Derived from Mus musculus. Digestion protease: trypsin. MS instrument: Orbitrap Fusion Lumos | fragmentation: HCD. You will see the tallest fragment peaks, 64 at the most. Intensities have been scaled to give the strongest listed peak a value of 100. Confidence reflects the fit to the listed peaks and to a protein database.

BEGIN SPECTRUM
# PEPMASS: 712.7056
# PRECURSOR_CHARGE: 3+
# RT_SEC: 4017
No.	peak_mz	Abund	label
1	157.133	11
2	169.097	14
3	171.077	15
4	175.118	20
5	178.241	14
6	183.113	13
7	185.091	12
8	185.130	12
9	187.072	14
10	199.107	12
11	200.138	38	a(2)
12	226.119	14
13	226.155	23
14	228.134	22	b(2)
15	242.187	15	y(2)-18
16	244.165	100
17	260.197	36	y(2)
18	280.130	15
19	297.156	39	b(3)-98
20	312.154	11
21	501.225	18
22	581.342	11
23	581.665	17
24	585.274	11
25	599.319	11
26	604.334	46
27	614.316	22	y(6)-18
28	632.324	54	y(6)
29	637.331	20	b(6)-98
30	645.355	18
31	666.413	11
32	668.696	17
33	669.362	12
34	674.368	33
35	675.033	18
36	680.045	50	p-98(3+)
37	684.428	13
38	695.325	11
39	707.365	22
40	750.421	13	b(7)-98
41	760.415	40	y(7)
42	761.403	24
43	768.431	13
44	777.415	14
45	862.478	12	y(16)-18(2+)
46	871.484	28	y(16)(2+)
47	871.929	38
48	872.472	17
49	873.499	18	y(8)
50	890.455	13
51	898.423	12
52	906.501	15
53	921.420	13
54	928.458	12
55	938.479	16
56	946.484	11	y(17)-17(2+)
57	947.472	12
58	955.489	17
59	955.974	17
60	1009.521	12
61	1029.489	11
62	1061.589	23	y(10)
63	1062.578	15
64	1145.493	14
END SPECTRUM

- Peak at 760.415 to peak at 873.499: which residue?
  A residue mass of 113.084, that of leucine or isoleucine (L/I), matches the observed gap of 113.084.

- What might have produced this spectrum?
  NLS[Phospho]PDKINLSTLKGEGELK
Posterior probability: 0.98

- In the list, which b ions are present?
  b2.

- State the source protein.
  Bridge-like lipid transfer protein family member 3B (Bltp3b, A2RSJ4), residues 19 to 37.